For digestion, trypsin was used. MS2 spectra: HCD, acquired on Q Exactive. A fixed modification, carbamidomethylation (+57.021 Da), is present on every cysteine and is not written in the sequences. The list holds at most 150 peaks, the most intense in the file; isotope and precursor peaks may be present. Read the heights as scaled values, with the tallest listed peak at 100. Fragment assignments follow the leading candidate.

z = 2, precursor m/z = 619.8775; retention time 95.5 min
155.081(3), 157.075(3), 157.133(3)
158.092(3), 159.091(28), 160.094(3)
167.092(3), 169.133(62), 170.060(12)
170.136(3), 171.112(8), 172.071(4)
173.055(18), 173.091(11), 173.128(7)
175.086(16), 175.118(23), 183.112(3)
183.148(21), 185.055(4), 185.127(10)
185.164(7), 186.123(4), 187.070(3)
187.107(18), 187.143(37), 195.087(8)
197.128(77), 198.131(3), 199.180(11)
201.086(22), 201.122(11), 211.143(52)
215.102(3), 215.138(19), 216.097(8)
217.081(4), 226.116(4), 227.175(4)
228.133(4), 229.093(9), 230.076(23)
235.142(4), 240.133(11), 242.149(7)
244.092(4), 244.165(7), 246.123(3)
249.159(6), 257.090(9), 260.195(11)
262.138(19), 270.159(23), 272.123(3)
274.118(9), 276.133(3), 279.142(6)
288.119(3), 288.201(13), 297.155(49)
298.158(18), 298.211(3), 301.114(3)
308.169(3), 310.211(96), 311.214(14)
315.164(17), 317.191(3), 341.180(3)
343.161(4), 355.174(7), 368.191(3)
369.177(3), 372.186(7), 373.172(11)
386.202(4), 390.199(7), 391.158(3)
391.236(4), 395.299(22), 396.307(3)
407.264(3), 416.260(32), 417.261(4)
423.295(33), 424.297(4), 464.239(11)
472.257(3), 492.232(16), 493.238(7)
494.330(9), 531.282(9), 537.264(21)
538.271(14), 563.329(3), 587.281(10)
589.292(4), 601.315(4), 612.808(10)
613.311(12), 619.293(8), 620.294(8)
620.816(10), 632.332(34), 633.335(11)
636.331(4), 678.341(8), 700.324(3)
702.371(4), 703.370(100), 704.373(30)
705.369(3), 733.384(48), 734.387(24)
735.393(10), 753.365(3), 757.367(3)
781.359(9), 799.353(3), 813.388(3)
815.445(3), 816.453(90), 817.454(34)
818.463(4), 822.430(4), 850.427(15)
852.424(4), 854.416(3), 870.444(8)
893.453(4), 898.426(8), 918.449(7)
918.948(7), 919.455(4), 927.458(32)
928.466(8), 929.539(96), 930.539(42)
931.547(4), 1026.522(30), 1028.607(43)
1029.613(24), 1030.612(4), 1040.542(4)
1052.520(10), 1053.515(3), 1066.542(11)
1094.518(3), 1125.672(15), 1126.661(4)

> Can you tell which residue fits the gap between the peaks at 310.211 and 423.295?
The match is leucine or isoleucine (L/I): gap 113.084, residue mass 113.084.

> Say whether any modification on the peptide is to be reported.
No.

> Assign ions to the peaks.
mz,ion
703.370,y7
929.539,y9
310.211,b3
816.453,y8
211.143,b2
1028.607,y10
930.539,y9 iso1
632.332,y6
817.454,y8 iso1
423.295,b4
416.260,y4
704.373,y7 iso1
1029.613,y10 iso1
175.118,y1
395.299,a4
183.148,a2
311.214,b3 iso1
633.335,y6 iso1
494.330,internal PVLIA
531.282,y5
242.149,internal VAA
424.297,b4 iso1
417.261,y4 iso1
818.463,y8 iso2
931.547,y9 iso2
1030.612,y10 iso2
563.329,y11²⁺
158.092,y1-NH3
298.211,internal LIA
317.191,y3
288.119,internal ATD

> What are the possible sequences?
- IPVLIATDVAAR (0.99)

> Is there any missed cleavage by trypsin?
None.

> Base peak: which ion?
m/z 703.370 is y7: the last 7 residues (ATDVAAR), charge 1+.

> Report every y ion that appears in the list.
y1, y3, y4, y5, y6, y7, y8, y9, y10 and y11.